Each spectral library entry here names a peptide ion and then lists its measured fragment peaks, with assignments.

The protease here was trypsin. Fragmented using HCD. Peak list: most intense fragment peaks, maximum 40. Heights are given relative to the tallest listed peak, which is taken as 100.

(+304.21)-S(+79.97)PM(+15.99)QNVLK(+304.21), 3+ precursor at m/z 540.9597
110.071 [9]
167.117 [5]
195.112 [8]
222.149 [19]
224.101 [6]
230.169 [7]
236.146 [9]
243.107 [5]
248.192 [5]
298.078 [5]
305.212 [10] "tag ion"
309.664 [7]
312.655 [7]
331.709 [28]
358.652 [8]
373.694 [5]
374.234 [68]
380.236 [100]
388.286 [7]
427.296 [11]
428.762 [75]
447.703 [4]
451.317 [55] "y1"
471.286 [10] "b2-H3PO4"
472.210 [15] "b1"
508.338 [5]
564.401 [47] "y2"
565.360 [14]
618.321 [8] "b3-H3PO4"
639.411 [25]
647.409 [6]
662.412 [48]
663.468 [8] "y3"
667.406 [40]
716.297 [11] "b3"
737.388 [11]
759.464 [17]
765.382 [29]
784.466 [5]
856.515 [6]
Estimated confidence: 99%